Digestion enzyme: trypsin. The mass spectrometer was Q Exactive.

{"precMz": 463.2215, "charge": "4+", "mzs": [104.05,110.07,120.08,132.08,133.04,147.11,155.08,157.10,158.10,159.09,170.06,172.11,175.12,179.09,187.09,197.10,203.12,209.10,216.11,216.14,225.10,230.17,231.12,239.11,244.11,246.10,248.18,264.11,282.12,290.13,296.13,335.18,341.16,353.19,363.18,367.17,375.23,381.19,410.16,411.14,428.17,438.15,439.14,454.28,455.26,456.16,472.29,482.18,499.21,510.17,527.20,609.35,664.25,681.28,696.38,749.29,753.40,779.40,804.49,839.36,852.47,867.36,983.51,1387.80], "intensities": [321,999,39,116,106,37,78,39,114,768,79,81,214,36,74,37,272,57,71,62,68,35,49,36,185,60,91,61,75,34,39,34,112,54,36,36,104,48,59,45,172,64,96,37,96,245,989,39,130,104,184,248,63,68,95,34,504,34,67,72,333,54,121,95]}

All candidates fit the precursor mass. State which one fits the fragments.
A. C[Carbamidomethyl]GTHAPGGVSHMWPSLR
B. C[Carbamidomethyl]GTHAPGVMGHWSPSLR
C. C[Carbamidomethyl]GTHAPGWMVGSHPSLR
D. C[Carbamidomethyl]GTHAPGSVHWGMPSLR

Candidate C, C[Carbamidomethyl]GTHAPGWMVGSHPSLR. Ion types: b and y; matched: 7 for A, 7 for B, 13 for C and 8 for D.

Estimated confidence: 99%
Marked peaks: Imm-M at 104.05, Imm-H at 110.07, a1 at 133.04, internal PG at 155.08, internal VG at 157.10, Imm-W at 159.09, y1 at 175.12, internal SH-CO at 197.10, internal MV-CO at 203.12, internal HA at 209.10, internal GW-CO at 216.11, internal SH at 225.10, internal MV at 231.12, internal TH at 239.11, internal GW at 244.11, b5^2 at 264.11, internal GSH at 282.12, internal GTH at 296.13, internal PGW at 341.16, internal HAPG at 363.18, internal GTHA at 367.17, y3 at 375.23, internal VGSH at 381.19, a4 at 428.17, b4-H2O at 438.15, y4-H2O at 454.28, y4-NH3 at 455.26, b4 at 456.16, y4 at 472.29, a5 at 499.21, b5 at 527.20, y5 at 609.35, b7 at 681.28, y6 at 696.38, y7 at 753.40, a8 at 839.36, y8 at 852.47, b8 at 867.36, y9 at 983.51